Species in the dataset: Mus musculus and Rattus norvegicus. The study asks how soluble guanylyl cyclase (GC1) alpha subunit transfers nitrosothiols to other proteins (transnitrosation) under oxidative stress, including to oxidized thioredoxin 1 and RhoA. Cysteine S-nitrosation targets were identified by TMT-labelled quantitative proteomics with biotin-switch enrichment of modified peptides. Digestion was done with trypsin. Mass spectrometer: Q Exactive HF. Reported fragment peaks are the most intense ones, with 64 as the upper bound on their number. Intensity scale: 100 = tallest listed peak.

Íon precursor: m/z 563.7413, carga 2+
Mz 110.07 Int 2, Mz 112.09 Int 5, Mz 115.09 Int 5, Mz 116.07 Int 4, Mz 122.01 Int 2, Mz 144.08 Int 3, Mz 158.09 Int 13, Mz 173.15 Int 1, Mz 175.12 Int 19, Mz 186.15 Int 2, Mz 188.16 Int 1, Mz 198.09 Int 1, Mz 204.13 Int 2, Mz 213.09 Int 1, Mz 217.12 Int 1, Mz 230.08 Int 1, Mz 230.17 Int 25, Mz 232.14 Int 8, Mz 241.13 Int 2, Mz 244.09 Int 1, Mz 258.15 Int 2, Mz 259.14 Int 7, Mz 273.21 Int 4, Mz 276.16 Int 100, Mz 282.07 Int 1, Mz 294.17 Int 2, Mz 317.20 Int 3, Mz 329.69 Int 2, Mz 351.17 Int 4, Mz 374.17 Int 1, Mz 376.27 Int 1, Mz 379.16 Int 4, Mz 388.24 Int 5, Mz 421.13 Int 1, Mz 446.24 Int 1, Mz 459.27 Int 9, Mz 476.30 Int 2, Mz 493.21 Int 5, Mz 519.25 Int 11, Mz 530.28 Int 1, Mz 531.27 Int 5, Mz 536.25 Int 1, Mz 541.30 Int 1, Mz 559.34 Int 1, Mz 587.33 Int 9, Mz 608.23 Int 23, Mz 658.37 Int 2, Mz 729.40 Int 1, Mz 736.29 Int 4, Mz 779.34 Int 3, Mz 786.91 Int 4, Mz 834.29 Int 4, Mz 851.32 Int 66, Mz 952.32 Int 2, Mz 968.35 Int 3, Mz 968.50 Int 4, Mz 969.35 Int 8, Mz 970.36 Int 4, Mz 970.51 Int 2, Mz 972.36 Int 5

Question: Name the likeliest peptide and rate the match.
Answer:
1. [+229.1629]-C[+45.9877]NDQDTR: 99%

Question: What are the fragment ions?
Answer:
| m/z | ion |
|---|---|
| 276.16 | y2 |
| 851.32 | b5 |
| 230.17 | intact tag |
| 608.23 | b3 |
| 175.12 | y1 |
| 158.09 | y1-NH3 |
| 519.25 | y4 |
| 259.14 | y2-NH3 |
| 493.21 | b2 |
| 112.09 | R-NH3 immonium |
| 379.16 | b1 |
| 736.29 | b4 |
| 351.17 | a1 |
| 834.29 | b5-NH3 |
| 258.15 | y2-H2O |
| 374.17 | y3-NH3 |
| 244.09 | int DQ |
| 230.08 | int ND |